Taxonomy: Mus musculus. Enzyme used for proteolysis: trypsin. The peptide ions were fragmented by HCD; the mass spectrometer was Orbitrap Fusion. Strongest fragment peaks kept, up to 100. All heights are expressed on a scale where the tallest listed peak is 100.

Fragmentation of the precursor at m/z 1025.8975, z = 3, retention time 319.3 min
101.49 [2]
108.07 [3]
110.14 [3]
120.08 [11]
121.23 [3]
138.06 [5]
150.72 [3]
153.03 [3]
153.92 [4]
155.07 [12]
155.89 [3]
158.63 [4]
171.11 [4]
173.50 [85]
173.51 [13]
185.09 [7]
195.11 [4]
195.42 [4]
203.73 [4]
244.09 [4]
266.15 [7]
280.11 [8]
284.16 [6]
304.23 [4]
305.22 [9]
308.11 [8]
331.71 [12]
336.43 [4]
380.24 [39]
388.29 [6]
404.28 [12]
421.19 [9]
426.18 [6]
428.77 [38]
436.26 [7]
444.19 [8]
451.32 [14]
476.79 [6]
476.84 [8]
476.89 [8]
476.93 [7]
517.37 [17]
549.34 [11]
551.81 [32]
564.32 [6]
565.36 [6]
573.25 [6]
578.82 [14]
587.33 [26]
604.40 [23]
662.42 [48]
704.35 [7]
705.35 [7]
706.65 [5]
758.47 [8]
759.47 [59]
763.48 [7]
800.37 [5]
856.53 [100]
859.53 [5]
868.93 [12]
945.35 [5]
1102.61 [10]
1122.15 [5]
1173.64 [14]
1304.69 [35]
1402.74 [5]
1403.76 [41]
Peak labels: {"120.08": "imm(F)", "185.09": "int. SP", "195.11": "int. PP", "244.09": "int. NE", "266.15": "int. VPS-H2O", "280.11": "int. C[Carbamidomethyl]F-CO", "284.16": "int. VPS", "305.22": "tag ion", "308.11": "int. C[Carbamidomethyl]F", "331.71": "y3(2+)", "380.24": "y4(2+)", "404.28": "b1", "421.19": "int. C[Carbamidomethyl]FL", "428.77": "y5(2+)", "444.19": "int. PSVC[Carbamidomethyl]", "451.32": "y1", "517.37": "b2", "565.36": "y2", "604.40": "b3", "662.42": "y3", "704.35": "int. PSVC[Carbamidomethyl]FL", "759.47": "y4", "856.53": "y5", "859.53": "b6", "1102.61": "b8", "1173.64": "b9", "1304.69": "b10", "1403.76": "b11"}
Candidate sequences:
* [TMTpro]-VISPTGNEAMVPSVC[Carbamidomethyl]FLIPPPNK[TMTpro] (prob. 99%)
Modifications: a TMTpro tag on the N-terminus, carbamidomethylation on C15 and a TMTpro tag on K23; Elemental formula: C127[13C]14H229N29[15N]4O38S2; Calculated mass: 3074.6794 Da; Matched intensity: 60%; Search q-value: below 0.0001; Species: Mus musculus; Observed mass: 3074.671 Da; Residues the ladder does not order: P4-G6, N7-E8, P12-I18